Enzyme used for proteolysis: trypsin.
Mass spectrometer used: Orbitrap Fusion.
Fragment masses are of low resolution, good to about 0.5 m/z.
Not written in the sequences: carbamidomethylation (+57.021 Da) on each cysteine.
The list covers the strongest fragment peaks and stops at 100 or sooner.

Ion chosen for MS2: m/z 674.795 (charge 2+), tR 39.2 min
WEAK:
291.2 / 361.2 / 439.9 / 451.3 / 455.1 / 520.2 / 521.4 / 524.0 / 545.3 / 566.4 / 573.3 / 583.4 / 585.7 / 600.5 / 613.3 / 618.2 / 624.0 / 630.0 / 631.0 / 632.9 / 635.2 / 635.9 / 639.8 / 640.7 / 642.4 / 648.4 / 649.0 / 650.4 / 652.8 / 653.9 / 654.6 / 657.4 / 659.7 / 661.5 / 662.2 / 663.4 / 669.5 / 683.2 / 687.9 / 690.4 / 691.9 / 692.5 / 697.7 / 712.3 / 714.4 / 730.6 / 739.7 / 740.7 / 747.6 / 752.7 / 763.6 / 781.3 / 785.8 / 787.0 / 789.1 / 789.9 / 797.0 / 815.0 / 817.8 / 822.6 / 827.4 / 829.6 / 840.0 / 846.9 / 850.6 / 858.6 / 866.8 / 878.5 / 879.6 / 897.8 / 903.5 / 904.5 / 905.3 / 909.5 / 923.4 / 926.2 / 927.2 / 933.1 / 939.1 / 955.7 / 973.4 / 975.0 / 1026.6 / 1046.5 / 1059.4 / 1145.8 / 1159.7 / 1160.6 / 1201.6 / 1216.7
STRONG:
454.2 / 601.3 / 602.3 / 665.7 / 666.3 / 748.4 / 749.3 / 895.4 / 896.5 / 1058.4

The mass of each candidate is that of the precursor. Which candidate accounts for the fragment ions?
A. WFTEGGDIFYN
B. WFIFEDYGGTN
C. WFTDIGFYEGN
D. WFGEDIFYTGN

Option D.

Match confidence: 0.99
Identified fragments: y_3 291.2, y_4 454.2, y_4+i 455.1, b_4 520.2, y_5-H2O 583.4, y_5 601.3, y_5+i 602.3, b_5 635.2, prec-H2O^2 665.7, y_6 714.4, b_6 748.4, b_6+i 749.3, b_7 895.4, b_7+i 896.5, b_8 1058.4, b_8+i 1059.4